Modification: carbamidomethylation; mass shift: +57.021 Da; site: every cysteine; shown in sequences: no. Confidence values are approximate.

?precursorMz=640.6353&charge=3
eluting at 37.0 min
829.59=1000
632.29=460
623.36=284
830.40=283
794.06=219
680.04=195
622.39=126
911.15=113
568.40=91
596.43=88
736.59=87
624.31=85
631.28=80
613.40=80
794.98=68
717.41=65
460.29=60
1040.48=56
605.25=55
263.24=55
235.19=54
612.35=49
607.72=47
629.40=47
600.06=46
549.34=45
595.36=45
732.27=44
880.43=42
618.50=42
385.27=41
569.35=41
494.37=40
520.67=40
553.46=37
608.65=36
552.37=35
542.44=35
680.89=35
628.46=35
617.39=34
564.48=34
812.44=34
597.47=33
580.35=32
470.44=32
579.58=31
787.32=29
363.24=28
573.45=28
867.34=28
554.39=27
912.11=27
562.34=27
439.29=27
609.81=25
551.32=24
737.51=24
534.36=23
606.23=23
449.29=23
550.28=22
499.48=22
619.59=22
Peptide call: VYADICASSLAAHEAADR (0.99)
PTMs: only the fixed ones
Calculated monoisotopic mass: 1918.8843 Da
Error: -0.1 ppm
Share of listed intensity explained: 38%
Cleavages seen: 7 of 17
Fragment annotation:
y_10	1040.48
y_11++	564.48
y_13++	680.04
y_14++	736.59
y_15++	794.06
y_16++	829.59
y_17++	911.15
b_2	263.24
b_4	449.29
b_5	562.34
b_8	880.43
a_2	235.19

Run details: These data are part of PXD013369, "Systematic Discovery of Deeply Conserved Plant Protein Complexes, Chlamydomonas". Sample from Chlamydomonas reinhardtii. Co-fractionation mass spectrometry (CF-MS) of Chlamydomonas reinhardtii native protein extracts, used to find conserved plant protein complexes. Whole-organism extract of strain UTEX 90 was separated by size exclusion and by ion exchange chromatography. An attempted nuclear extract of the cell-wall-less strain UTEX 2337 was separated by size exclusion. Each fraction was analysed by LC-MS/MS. Recorded for this sample: run type: fraction series; material: whole cells; fraction: 50. Enzymatic digestion was performed using trypsin. These are CID spectra. Fragment masses are of low resolution, good to about 0.5 m/z.